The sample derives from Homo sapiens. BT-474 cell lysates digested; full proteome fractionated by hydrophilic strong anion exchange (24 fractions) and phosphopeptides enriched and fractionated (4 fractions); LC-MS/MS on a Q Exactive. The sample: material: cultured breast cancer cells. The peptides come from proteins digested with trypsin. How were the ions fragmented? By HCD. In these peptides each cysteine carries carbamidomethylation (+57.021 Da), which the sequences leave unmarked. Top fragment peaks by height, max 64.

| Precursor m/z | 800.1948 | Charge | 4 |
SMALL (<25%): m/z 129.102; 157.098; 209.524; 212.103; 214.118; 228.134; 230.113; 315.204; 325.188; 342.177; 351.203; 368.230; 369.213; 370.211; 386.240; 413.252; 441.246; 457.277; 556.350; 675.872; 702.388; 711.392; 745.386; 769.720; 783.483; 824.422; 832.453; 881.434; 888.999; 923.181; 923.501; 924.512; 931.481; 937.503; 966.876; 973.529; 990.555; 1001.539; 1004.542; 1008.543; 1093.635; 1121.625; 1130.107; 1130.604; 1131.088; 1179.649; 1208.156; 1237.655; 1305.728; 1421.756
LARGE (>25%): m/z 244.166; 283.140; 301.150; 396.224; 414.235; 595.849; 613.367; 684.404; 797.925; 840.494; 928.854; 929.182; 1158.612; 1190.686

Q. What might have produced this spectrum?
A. GATALPLRTPSGDLAITEKDPPGVGVAGVAAAPK
Probability: 99%

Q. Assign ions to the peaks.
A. y1-H2O = 129.102; GV internal = 157.098; b3-H2O = 212.103; GVG internal = 214.118; GVA internal = 228.134; b3 = 230.113; y2 = 244.166; b4-H2O = 283.140; b4 = 301.150; y3 = 315.204; PPGV internal = 351.203; y4-H2O = 368.230; y4-NH3 = 369.213; y4 = 386.240; b5-H2O = 396.224; b5 = 414.235; y5 = 457.277; y6 = 556.350; y14^2 = 595.849; y7 = 613.367; b14^2 = 675.872; y8 = 684.404; b21^3 = 702.388; b15^2 = 711.392; y9 = 783.483; y18^2 = 832.453; y10 = 840.494; y19^2 = 888.999; y20^2 = 924.512; y29^3 = 928.854; y29^3 13C = 929.182; b20^2 = 1004.542; y13 = 1093.635; b23^2 = 1130.107; b23^2 13C = 1130.604; b24^2 = 1179.649; y14 = 1190.686; b25^2 = 1208.156; b13 = 1237.655; y15 = 1305.728; b15 = 1421.756

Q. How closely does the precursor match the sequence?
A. The error is +1.4 ppm relative to the theoretical m/z of 800.1937.

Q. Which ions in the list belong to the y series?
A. y2, y3, y4, y5, y6, y7, y8, y9, y10, y13, y14, y15, y18, y19, y20 and y29.